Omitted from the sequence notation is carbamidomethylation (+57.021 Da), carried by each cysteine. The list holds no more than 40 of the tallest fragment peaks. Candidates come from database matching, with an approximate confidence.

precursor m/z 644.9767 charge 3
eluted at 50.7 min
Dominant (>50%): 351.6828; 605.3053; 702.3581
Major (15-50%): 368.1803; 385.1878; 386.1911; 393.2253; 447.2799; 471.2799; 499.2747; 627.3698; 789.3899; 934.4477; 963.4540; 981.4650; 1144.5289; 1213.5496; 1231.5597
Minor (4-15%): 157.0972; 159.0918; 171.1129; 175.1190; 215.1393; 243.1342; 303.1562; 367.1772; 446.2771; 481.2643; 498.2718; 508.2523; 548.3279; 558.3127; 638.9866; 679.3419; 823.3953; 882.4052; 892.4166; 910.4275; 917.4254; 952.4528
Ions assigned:
| m/z | ion |
|---|---|
| 175.1190 | y1 |
| 393.2253 | y3 |
| 508.2523 | y4 |
| 605.3053 | y5 |
| 303.1562 | y5++ |
| 702.3581 | y6 |
| 351.6828 | y6++ |
| 789.3899 | y7 |
| 952.4528 | y8 |
| 917.4254 | y17++ |
| 171.1129 | b2 |
| 679.3419 | b6 |
| 823.3953 | b8 |
| 910.4275 | b9 |
| 981.4650 | b10 |
| 1144.5289 | b11 |
| 1231.5597 | b12 |
| 386.1911 | y7-H2O++ |
| 934.4477 | y8-H2O |
| 892.4166 | b9-H2O |
| 963.4540 | b10-H2O |
| 1213.5496 | b12-H2O |
| 215.1393 | int(EL-CO) |
| 243.1342 | int(EL) |
Best candidate: VAELEHGSSAYSPPDAFR (prob. 99%)
PTMs: none
Molecular formula: C85H125N23O29
Precursor error: +3.6 ppm
Cleavages seen: 12 of 17
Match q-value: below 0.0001
Neutral mass: 1931.908 Da
Order taken from the database: E3-H6, G7-S8, A16-F17

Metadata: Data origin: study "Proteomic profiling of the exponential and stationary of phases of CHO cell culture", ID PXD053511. The biological material was derived from Cricetulus griseus. The sample: strain: CHO-K1GS (non-antibody producing); material: cell pellet; medium: CD FortiCHO with 4 mM L-glutamine; treatment: cycloheximide before harvest; dose: 100 µg/ml for 5 min; time: 96 h (exponential phase). Proteins were cut into peptides with trypsin. Peptides were fragmented with HCD and the spectra were recorded on Orbitrap Eclipse.